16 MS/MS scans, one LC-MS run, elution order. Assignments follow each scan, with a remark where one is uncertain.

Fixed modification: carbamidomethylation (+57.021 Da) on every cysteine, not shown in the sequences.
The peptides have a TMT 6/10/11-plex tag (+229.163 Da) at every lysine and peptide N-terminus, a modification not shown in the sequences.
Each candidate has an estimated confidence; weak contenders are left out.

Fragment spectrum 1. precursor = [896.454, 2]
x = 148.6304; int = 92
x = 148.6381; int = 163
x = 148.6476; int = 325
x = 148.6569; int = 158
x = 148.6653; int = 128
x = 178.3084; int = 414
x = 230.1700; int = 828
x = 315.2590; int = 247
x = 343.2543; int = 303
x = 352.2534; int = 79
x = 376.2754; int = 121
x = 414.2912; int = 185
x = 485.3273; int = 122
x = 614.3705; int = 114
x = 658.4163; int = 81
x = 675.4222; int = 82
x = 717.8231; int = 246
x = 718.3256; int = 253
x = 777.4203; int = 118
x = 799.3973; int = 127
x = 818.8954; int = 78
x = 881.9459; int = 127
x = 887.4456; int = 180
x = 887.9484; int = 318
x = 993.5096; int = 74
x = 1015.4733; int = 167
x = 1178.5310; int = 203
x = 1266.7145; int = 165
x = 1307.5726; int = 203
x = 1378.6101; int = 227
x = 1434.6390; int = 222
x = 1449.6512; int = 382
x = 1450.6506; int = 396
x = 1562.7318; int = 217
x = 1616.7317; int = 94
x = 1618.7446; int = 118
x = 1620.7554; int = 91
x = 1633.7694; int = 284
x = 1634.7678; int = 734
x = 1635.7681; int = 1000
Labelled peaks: -
Best candidate: unknown

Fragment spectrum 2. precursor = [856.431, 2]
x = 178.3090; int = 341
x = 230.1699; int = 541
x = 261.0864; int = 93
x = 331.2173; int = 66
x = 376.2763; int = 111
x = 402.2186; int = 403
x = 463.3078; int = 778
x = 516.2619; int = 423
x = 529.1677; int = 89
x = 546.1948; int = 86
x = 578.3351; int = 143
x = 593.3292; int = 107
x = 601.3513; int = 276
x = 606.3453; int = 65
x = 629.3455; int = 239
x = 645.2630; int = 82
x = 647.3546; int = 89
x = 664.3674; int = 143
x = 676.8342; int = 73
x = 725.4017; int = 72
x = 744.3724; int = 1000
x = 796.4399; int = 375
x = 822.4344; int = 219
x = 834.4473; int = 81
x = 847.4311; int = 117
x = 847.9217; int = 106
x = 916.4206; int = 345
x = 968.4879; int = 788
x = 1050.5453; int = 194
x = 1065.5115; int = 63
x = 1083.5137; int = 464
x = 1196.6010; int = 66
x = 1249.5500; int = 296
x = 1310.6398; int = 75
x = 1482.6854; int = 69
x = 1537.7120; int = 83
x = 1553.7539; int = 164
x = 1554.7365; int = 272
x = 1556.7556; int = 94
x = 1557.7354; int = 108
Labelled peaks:
| m/z | ion |
|---|---|
| 376.28 | y1 |
| 463.31 | y2 |
| 578.34 | y3 |
| 725.40 | y4 |
| 796.44 | y5 |
| 968.49 | y7 |
| 1083.51 | y8 |
| 1196.60 | y9 |
| 1310.64 | y10 |
| 402.22 | b2 |
| 516.26 | b3 |
| 629.35 | b4 |
| 744.37 | b5 |
| 916.42 | b7 |
| 1249.55 | b10 |
| 1065.51 | y8-H2O |
| 601.35 | a4 |
| 847.43 | prec-H2O++ |
| 847.92 | prec-NH3++ |
| 230.17 | intact tag |
Best candidate: GDNIN[+0.9840]GDAFDSK
Reliability: 99%
Could also be: nothing close

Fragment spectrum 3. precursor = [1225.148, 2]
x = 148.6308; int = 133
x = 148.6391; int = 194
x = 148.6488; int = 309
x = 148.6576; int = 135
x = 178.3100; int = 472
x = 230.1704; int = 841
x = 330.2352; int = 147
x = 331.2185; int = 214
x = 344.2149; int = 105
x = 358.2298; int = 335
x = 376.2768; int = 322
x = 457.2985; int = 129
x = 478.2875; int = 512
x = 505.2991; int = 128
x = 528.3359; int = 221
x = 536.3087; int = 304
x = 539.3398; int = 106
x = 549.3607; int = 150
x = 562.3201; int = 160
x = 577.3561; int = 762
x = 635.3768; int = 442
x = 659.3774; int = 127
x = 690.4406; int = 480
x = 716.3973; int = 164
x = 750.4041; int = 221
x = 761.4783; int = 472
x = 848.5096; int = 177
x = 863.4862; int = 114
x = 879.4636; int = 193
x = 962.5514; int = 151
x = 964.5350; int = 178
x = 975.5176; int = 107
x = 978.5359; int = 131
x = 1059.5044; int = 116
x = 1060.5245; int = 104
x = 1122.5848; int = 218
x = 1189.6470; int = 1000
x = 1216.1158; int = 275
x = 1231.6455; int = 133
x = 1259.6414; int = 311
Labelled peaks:
| m/z | ion |
|---|---|
| 376.28 | y1 |
| 536.31 | y2 |
| 635.38 | y3 |
| 750.40 | y4 |
| 863.49 | y5 |
| 964.54 | y6 |
| 1189.65 | y8 |
| 331.22 | b1 |
| 478.29 | b2 |
| 577.36 | b3 |
| 690.44 | b4 |
| 761.48 | b5 |
| 848.51 | b6 |
| 962.55 | b7 |
| 1122.58 | b8 |
| 1259.64 | b9 |
| 549.36 | a3 |
| 1231.65 | a9 |
| 230.17 | intact tag |
Best candidate: TFVIASNCHPQTIDVCK picked at isotope +1
Reliability: 99%
Could also be: nothing close

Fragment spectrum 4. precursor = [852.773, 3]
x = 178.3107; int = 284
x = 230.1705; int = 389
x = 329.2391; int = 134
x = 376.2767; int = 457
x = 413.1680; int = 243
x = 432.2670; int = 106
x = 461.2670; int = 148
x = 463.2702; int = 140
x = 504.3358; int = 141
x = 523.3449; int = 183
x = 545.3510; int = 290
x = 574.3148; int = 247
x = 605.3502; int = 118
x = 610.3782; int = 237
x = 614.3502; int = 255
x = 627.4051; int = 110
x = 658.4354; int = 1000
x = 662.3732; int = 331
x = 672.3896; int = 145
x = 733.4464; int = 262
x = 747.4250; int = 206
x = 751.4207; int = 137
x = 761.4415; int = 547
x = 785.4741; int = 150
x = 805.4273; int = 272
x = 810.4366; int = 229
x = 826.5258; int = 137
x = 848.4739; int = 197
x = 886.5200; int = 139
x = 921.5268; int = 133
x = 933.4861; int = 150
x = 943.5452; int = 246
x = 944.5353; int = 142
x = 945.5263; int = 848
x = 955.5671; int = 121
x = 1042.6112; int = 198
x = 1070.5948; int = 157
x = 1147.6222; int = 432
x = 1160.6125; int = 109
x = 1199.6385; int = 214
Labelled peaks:
| m/z | ion |
|---|---|
| 376.28 | y1 |
| 523.34 | y2 |
| 610.38 | y3 |
| 432.27 | b2 |
| 545.35 | b3 |
| 658.44 | b4 |
| 826.53 | b6 |
| 955.57 | b7 |
| 921.53 | y6-CH4SO |
| 1147.62 | y8-CH4SO |
| 230.17 | intact tag |
Best candidate: TTILPAEEEMPEIM[+15.9949]DSFK picked at isotope +1
Reliability: 50%
Could also be: TTILPAEEEM[+15.9949]PEIMDSFK picked at isotope +1 [35%]

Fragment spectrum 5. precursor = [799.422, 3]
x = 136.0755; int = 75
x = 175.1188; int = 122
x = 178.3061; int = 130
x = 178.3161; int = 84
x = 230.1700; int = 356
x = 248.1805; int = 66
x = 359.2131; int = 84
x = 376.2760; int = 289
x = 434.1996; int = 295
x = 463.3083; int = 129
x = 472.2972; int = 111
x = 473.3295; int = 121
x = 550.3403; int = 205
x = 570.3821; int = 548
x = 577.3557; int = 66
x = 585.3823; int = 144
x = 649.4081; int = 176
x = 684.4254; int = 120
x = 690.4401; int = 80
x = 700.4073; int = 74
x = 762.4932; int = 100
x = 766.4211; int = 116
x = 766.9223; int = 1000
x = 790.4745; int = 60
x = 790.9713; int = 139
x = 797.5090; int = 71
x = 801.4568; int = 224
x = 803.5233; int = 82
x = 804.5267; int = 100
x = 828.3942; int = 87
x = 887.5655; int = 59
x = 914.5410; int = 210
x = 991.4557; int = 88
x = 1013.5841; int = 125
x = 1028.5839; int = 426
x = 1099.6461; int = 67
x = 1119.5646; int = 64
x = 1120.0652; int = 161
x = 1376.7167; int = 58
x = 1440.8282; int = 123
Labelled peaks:
| m/z | ion |
|---|---|
| 376.28 | y1 |
| 463.31 | y2 |
| 550.34 | y3 |
| 649.41 | y4 |
| 762.49 | y5 |
| 828.39 | b6 |
| 991.46 | b7 |
| 136.08 | Y immonium |
| 230.17 | intact tag |
Best candidate: SSYSSSYSNNVDLLVSSK picked at isotope +1
Reliability: 90%
Could also be: nothing close

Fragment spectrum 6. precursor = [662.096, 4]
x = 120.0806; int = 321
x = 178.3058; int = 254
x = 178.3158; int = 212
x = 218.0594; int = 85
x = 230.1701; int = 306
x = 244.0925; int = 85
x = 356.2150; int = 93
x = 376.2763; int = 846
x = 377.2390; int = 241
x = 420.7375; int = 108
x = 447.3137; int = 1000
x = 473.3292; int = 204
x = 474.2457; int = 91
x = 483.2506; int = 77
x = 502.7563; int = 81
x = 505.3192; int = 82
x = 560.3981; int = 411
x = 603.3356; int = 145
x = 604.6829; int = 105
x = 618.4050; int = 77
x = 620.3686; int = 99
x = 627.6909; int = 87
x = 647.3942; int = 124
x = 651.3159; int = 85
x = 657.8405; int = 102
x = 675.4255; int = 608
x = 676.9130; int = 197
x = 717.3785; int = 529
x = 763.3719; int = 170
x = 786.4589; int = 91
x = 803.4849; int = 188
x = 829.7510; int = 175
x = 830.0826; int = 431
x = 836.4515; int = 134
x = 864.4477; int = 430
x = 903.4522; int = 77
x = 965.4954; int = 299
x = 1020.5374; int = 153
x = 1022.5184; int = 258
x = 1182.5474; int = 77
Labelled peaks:
| m/z | ion |
|---|---|
| 376.28 | y1 |
| 505.32 | y2 |
| 618.41 | y3 |
| 420.74 | y5++ |
| 651.32 | b4 |
| 903.45 | b14++ |
| 657.84 | prec-NH3++++ |
| 120.08 | F immonium |
| 230.17 | intact tag |
Best candidate: GCGFVQFVNRPNAEEALEK with a sodium ion in place of a proton (+21.982 Da); the site is not settled
Reliability: 40%
Could also be: nothing close

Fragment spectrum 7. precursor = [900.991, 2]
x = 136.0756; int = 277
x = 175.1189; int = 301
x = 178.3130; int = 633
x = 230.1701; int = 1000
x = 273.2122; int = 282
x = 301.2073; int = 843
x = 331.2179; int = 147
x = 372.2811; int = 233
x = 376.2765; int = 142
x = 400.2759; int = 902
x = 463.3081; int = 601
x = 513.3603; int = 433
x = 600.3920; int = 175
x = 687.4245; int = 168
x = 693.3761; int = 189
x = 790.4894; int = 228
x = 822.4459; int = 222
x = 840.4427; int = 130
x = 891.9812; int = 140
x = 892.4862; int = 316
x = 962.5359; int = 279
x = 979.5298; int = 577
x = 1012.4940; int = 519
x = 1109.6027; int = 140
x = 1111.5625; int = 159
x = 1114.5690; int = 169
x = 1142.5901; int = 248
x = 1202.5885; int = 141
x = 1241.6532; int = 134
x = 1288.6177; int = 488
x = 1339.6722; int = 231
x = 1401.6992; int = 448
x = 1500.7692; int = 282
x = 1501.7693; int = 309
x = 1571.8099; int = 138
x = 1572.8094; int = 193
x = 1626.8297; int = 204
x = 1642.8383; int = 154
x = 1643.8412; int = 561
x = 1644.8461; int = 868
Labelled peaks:
| m/z | ion |
|---|---|
| 175.12 | y1 |
| 822.45 | y7 |
| 1288.62 | y11 |
| 1401.70 | y12 |
| 1500.77 | y13 |
| 301.21 | b1 |
| 400.28 | b2 |
| 513.36 | b3 |
| 600.39 | b4 |
| 687.42 | b5 |
| 979.53 | b7 |
| 1142.59 | b8 |
| 1241.65 | b9 |
| 273.21 | a1 |
| 372.28 | a2 |
| 891.98 | prec-H2O++ |
| 136.08 | Y immonium |
| 230.17 | intact tag |
| 1501.77 | y13 isotope |
Best candidate: AVLSSYEYVSQGLR
Reliability: 99%
Could also be: nothing close

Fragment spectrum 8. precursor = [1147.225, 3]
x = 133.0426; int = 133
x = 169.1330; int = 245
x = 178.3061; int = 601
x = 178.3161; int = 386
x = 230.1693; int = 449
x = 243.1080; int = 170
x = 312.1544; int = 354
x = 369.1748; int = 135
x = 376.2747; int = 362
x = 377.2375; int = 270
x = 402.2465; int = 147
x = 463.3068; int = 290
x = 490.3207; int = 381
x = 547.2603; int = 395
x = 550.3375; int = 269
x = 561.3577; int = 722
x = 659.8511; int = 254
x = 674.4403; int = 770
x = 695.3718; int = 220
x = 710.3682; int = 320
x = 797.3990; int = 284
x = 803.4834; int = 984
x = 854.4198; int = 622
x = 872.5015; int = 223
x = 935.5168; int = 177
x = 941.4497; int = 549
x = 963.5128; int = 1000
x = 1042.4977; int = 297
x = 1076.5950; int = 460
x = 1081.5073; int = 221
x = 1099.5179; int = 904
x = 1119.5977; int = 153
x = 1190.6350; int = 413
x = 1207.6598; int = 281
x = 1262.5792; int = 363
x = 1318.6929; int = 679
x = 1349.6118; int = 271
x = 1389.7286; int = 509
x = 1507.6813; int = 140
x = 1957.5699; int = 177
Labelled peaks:
| m/z | ion |
|---|---|
| 376.27 | y1 |
| 463.31 | y2 |
| 550.34 | y3 |
| 710.37 | y4 |
| 797.40 | y5 |
| 854.42 | y6 |
| 941.45 | y7 |
| 1042.50 | y8 |
| 1099.52 | y9 |
| 1262.58 | y10 |
| 1349.61 | y11 |
| 1507.68 | y13 |
| 377.24 | b1 |
| 490.32 | b2 |
| 561.36 | b3 |
| 674.44 | b4 |
| 803.48 | b5 |
| 963.51 | b6 |
| 1076.60 | b7 |
| 1190.64 | b8 |
| 1318.69 | b9 |
| 1389.73 | b10 |
| 1081.51 | y9-H2O |
| 935.52 | a6 |
| 243.11 | internal-NQ |
| 312.15 | internal-PVD |
| 369.17 | internal-PVDG |
| 133.04 | C(cam) immonium |
| 230.17 | intact tag |
Best candidate: FLALECLNQAPVDGSSGTSYGTSGSCSSK picked at isotope +1
Reliability: 99%
Could also be: nothing close

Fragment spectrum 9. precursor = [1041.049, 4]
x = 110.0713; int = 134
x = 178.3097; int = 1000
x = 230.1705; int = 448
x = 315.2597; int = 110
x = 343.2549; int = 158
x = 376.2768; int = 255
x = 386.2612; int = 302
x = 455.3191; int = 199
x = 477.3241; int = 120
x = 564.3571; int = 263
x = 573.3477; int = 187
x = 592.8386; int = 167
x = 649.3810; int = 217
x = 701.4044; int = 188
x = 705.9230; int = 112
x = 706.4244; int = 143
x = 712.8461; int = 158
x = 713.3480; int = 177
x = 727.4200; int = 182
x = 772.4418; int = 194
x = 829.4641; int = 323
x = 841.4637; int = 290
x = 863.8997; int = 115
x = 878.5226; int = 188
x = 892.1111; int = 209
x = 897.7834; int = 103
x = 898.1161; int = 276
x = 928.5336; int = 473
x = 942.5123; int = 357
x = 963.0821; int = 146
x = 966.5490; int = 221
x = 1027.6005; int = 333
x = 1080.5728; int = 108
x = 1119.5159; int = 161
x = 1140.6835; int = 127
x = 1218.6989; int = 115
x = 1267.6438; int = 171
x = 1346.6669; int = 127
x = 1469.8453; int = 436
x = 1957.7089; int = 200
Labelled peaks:
| m/z | ion |
|---|---|
| 376.28 | y1 |
| 477.32 | y2 |
| 564.36 | y3 |
| 727.42 | y4 |
| 841.46 | y5 |
| 942.51 | y6 |
| 712.85 | y11++ |
| 897.78 | y20+++ |
| 343.25 | b1 |
| 573.35 | b3 |
| 701.40 | b4 |
| 772.44 | b5 |
| 829.46 | b6 |
| 928.53 | b7 |
| 1027.60 | b8 |
| 1140.68 | b9 |
| 1469.85 | b12 |
| 315.26 | a1 |
| 455.32 | internal-PK |
| 110.07 | H immonium |
| 230.17 | intact tag |
| 713.35 | y11++ isotope |
| 898.12 | y20+++ isotope |
Best candidate: ITEQAGVVLTLDPKPIEGDWN[+0.9840]GAGCHTNYSTK picked at isotope +1
Reliability: 85%
Could also be: nothing close

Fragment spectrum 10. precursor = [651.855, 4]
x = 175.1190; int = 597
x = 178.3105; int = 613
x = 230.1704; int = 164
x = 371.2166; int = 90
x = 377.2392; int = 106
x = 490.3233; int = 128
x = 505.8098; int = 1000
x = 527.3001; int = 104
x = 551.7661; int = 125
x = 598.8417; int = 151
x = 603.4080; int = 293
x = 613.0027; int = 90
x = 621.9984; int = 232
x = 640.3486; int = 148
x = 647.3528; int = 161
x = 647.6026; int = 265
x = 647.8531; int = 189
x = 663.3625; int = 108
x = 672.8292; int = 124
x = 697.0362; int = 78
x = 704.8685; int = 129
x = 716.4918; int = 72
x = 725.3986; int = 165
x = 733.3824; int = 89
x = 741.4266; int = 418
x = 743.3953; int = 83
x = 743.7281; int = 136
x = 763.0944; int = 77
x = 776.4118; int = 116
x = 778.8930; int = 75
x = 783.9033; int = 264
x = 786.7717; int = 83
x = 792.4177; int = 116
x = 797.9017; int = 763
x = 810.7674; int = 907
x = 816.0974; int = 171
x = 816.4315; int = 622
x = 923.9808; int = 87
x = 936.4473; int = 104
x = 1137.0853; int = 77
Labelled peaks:
| m/z | ion |
|---|---|
| 175.12 | y1 |
| 741.43 | y6 |
| 371.22 | y6++ |
| 505.81 | y8++ |
| 598.84 | y10++ |
| 663.36 | y11++ |
| 743.40 | y20+++ |
| 377.24 | b1 |
| 490.32 | b2 |
| 603.41 | b3 |
| 716.49 | b4 |
| 778.89 | y13-NH3++ |
| 936.45 | y17-NH3++ |
| 923.98 | b15-NH3++ |
| 647.35 | prec-H2O++++ |
| 647.60 | prec-NH3++++ |
| 230.17 | intact tag |
| 647.85 | prec-NH3++++ isotope |
| 743.73 | y20+++ isotope |
Best candidate: FILIGSGNPEEGELRPQLLDR with a sodium ion in place of a proton (+21.982 Da); the site is not settled
Reliability: 40%
Could also be: nothing close

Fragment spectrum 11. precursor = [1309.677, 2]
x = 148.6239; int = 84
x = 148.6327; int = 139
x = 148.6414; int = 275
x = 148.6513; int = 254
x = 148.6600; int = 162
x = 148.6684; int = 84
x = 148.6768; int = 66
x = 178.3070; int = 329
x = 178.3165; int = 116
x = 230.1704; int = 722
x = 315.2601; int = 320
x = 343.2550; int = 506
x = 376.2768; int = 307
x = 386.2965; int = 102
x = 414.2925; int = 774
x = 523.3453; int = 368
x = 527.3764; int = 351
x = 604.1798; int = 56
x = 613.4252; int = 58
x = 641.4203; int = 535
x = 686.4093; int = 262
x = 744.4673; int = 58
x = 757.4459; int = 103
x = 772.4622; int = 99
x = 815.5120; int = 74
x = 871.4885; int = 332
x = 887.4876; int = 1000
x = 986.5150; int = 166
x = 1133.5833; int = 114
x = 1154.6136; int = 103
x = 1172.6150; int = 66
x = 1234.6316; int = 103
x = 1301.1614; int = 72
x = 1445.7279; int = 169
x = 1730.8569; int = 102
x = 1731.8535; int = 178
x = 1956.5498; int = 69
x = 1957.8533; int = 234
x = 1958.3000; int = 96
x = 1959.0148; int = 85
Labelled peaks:
| m/z | ion |
|---|---|
| 376.28 | y1 |
| 523.35 | y2 |
| 686.41 | y3 |
| 757.45 | y4 |
| 871.49 | y5 |
| 986.52 | y6 |
| 1133.58 | y7 |
| 1234.63 | y8 |
| 1445.73 | y10 |
| 1730.86 | y13 |
| 343.26 | b1 |
| 414.29 | b2 |
| 527.38 | b3 |
| 641.42 | b4 |
| 772.46 | b5 |
| 887.49 | b6 |
| 1172.62 | b9 |
| 1154.61 | b9-H2O |
| 315.26 | a1 |
| 386.30 | a2 |
| 613.43 | a4 |
| 744.47 | a5 |
| 230.17 | intact tag |
| 1731.85 | y13 isotope |
Best candidate: IAINMDPTSPNTFDNAYFK picked at isotope +1
Reliability: 99%
Could also be: nothing close

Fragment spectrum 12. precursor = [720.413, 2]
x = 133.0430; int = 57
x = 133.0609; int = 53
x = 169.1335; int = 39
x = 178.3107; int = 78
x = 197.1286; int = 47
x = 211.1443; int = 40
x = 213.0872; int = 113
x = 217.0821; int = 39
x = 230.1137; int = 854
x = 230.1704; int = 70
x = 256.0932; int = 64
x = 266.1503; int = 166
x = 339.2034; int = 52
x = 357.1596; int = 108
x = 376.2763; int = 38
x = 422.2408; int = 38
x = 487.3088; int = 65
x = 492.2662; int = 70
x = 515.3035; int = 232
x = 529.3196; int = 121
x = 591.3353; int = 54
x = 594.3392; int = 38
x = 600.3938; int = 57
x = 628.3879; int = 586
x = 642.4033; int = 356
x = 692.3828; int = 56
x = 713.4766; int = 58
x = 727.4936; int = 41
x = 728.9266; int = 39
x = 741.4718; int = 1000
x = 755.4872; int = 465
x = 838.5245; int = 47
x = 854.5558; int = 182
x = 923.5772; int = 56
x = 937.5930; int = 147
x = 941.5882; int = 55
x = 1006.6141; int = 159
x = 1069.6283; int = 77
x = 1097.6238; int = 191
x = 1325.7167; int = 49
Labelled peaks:
| m/z | ion |
|---|---|
| 133.06 | y1 |
| 230.11 | y2 |
| 515.30 | b3 |
| 628.39 | b4 |
| 741.47 | b5 |
| 838.52 | b6 |
| 937.59 | b7 |
| 1097.62 | b8 |
| 213.09 | y2-NH3 |
| 487.31 | a3 |
| 600.39 | a4 |
| 713.48 | a5 |
| 1069.63 | a8 |
| 169.13 | internal-PV-CO |
| 197.13 | internal-PV |
| 211.14 | internal-LP |
| 357.16 | internal-PVC |
| 133.04 | C(cam) immonium |
| 230.17 | intact tag |
Best candidate: DGLILPVCIPN
Reliability: 99%
Could also be: nothing close

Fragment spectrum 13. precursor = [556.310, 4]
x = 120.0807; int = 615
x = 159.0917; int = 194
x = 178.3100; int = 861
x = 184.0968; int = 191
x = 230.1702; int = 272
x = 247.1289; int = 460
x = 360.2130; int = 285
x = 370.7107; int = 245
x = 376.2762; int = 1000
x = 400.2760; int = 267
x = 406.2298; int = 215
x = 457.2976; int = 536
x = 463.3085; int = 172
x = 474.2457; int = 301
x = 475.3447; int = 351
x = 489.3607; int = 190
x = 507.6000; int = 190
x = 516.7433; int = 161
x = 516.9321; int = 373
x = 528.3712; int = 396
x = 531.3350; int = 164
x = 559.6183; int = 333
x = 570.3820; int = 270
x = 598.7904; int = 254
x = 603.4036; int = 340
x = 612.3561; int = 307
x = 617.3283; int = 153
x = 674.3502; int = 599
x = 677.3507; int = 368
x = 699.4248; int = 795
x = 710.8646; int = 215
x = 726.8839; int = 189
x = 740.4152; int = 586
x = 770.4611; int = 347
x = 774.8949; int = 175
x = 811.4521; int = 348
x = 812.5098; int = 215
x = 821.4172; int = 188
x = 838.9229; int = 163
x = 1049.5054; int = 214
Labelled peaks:
| m/z | ion |
|---|---|
| 376.28 | y1 |
| 475.34 | y2 |
| 603.40 | y4 |
| 677.35 | y11++ |
| 726.88 | y12++ |
| 457.30 | b2 |
| 570.38 | b3 |
| 699.42 | b4 |
| 770.46 | b5 |
| 528.37 | y3-H2O |
| 230.17 | intact tag |
Best candidate: LNLEAVGVELDQAGAVK, carrying a calcium ion in place of two protons (+37.947 Da) at an undetermined site
Reliability: 90%
Could also be: nothing close

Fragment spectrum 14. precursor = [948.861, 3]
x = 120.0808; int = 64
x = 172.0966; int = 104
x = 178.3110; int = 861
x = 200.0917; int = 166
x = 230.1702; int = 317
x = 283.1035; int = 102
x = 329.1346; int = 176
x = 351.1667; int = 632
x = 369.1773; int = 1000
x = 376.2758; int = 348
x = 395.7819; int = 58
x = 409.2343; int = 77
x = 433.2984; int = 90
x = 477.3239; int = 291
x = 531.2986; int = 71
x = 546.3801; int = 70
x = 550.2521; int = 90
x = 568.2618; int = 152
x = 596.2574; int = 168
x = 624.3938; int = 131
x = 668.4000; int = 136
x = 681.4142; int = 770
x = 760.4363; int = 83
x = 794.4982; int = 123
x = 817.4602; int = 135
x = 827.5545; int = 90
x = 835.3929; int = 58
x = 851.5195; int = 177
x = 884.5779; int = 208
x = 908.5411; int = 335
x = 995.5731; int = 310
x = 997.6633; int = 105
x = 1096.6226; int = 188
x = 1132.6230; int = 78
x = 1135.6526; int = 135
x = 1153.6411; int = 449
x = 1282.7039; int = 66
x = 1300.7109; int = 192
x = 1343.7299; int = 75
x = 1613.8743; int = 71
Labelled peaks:
| m/z | ion |
|---|---|
| 376.28 | y1 |
| 395.78 | y3++ |
| 668.40 | y8++ |
| 1613.87 | y10 |
| 760.44 | b5 |
| 817.46 | b6 |
| 1132.62 | b9 |
| 230.17 | intact tag |
Best candidate: TISTQGMLAVYN[+0.9840]SLSEEGKK
Reliability: 85%
Could also be: nothing close

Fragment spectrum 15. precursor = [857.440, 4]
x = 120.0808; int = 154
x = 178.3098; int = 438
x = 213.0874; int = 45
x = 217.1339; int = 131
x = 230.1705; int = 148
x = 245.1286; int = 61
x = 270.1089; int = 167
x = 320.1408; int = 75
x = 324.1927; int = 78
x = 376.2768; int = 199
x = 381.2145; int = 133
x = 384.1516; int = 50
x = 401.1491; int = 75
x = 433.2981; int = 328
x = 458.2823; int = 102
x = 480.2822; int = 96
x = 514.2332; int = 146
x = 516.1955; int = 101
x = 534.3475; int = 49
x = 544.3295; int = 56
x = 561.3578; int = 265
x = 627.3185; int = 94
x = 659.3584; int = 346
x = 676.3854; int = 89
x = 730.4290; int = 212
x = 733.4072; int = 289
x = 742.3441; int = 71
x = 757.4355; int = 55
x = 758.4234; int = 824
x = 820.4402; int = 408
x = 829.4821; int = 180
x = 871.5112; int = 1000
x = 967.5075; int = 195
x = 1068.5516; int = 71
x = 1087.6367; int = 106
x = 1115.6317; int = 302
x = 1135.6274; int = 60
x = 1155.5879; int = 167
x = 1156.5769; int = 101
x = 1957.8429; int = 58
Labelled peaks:
| m/z | ion |
|---|---|
| 376.28 | y1 |
| 433.30 | y2 |
| 561.36 | y3 |
| 676.39 | y4 |
| 733.41 | y5 |
| 820.44 | y6 |
| 967.51 | y7 |
| 1068.55 | y8 |
| 1155.59 | y9 |
| 458.28 | b2 |
| 659.36 | b5 |
| 758.42 | b6 |
| 871.51 | b7 |
| 1115.63 | b9 |
| 544.33 | y3-NH3 |
| 730.43 | a6 |
| 1087.64 | a9 |
| 213.09 | internal-PD |
| 217.13 | internal-PF-CO |
| 245.13 | internal-PF |
| 270.11 | internal-PDG |
| 401.15 | internal-PDGM |
| 514.23 | internal-PFPDG |
| 627.32 | internal-PDGMLI |
| 120.08 | F immonium |
| 230.17 | intact tag |
Best candidate: LDSGGVLPFPDGMLIN[+0.9840]GQTQSTFSGDQGK picked at isotope +1
Reliability: 80%
Could also be: nothing close

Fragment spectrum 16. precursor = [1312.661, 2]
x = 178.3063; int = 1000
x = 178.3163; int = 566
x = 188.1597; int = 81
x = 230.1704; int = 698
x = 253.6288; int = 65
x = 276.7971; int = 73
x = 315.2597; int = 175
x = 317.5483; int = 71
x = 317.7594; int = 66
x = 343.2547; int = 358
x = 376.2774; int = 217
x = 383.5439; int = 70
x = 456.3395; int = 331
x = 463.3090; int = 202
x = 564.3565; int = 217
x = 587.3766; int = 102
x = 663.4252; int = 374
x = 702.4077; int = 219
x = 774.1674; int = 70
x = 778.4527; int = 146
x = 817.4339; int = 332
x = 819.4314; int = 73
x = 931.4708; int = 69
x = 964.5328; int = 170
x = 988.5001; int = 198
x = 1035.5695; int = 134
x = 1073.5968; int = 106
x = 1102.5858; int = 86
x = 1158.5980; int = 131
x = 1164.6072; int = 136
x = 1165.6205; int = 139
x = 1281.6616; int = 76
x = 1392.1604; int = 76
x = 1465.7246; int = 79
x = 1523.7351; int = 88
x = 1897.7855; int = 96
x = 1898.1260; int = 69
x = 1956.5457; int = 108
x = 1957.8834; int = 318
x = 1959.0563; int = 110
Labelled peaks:
| m/z | ion |
|---|---|
| 376.28 | y1 |
| 463.31 | y2 |
| 564.36 | y3 |
| 663.43 | y4 |
| 778.45 | y5 |
| 964.53 | y6 |
| 1035.57 | y7 |
| 1164.61 | y8 |
| 1465.72 | y10 |
| 343.25 | b1 |
| 456.34 | b2 |
| 587.38 | b3 |
| 702.41 | b4 |
| 817.43 | b5 |
| 931.47 | b6 |
| 988.50 | b7 |
| 1158.60 | b9 |
| 315.26 | a1 |
| 230.17 | intact tag |
| 1165.62 | y8 isotope |
Best candidate: LLMDDNGLGWDEAWDVTSK picked at isotope +1
Reliability: 99%
Could also be: nothing close

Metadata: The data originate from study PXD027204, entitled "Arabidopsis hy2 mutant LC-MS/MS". Species of origin: Arabidopsis thaliana. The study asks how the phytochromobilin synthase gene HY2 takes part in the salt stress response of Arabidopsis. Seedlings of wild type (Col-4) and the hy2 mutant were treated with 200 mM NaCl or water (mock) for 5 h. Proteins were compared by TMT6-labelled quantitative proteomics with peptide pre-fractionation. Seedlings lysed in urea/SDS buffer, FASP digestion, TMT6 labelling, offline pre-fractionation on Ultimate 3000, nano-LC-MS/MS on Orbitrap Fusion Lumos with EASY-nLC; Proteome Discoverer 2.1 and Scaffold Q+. Sample conditions: strain: Col-4; material: seedlings; genotype: wild type; medium: half-strength Murashige and Skoog, 1% sucrose, agar; fraction: 5. The protease here was trypsin. Spectra from Orbitrap Fusion Lumos, fragmentation method HCD.